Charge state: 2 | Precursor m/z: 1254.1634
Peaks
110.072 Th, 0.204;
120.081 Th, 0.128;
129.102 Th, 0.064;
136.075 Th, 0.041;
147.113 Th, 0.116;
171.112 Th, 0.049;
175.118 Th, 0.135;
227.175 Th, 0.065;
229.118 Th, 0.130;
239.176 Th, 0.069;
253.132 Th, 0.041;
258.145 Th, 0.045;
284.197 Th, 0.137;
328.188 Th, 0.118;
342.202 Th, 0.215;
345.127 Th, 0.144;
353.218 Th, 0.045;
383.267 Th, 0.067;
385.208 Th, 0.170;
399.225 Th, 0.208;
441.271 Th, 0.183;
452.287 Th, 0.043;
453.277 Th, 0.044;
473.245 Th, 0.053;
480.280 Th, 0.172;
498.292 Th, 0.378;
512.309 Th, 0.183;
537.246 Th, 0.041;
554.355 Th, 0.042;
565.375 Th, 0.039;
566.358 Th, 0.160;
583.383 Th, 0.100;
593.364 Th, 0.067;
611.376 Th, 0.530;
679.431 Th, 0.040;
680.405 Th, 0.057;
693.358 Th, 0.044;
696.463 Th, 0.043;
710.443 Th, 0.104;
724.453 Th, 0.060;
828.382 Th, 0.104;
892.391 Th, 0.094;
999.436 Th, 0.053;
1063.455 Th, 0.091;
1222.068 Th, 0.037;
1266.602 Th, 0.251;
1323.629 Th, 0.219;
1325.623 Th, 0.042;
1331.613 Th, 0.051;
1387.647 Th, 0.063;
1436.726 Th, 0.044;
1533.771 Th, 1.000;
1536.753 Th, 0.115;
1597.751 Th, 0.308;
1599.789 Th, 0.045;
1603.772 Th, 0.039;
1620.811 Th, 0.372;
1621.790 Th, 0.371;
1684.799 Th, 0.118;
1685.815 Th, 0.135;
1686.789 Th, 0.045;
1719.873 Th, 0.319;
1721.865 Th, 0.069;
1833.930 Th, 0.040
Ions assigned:
| m/z | ion |
|---|---|
| 175.118 | y1 +R |
| 537.246 | y4 +NTM[Oxidation] |
| 892.391 | y7 +PEE |
| 1063.455 | y9 +GN |
| 1387.647 | y13 |
| 1597.751 | y15 +PL |
| 1684.799 | y16 +S |
| 171.112 | b2 +LG |
| 284.197 | b3 +I |
| 383.267 | b4 +V |
| 498.292 | b5 +D |
| 611.376 | b6 +L |
| 724.453 | b7 +L |
| 473.245 | y4-CH4SO |
| 828.382 | y7-CH4SO |
| 1266.602 | y12-CH4SO |
| 1323.629 | y13-CH4SO |
| 1533.771 | y15-CH4SO |
| 1719.873 | y17-CH4SO |
| 480.280 | b5-H2O |
| 593.364 | b6-H2O |
| 583.383 | a6 |
| 696.463 | a7 |
| 328.188 | int(IVD) |
| 342.202 | int(DLL) |
| 385.208 | int(GIVD) |
| 441.271 | int(IVDL) |
| 1685.815 | y16 M+1 |
Hits:
1) LGIVDLLVSPLGPGLGNPEENTM[Oxidation]R (almost certain, 99%)
Modified residues: oxidation on M23 | Molecular formula: C109H183N29O36S | Calculated monoisotopic mass: 2506.3101 Da | Error: +0.8 ppm | Matched intensity: 61% | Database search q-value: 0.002 | Precursor neutral mass: 2506.312 Da | Residues the ladder does not order: L1-G2, P10-L11, G12-L15, G16-N17, P18-E20, N21-M23

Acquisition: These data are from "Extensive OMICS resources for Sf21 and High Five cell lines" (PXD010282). Species listed for the study: Spodoptera frugiperda and Trichoplusia ni. Recorded for this sample: strain: Sf21; material: cells; extract: tryptic peptides, high pH reversed-phase prefractionated; method: MaxQuant Andromeda peak list, HCD FTMS. Digestion enzyme: trypsin. Processing: isotope clusters collapsed and converted to charge 1; other peaks left as measured.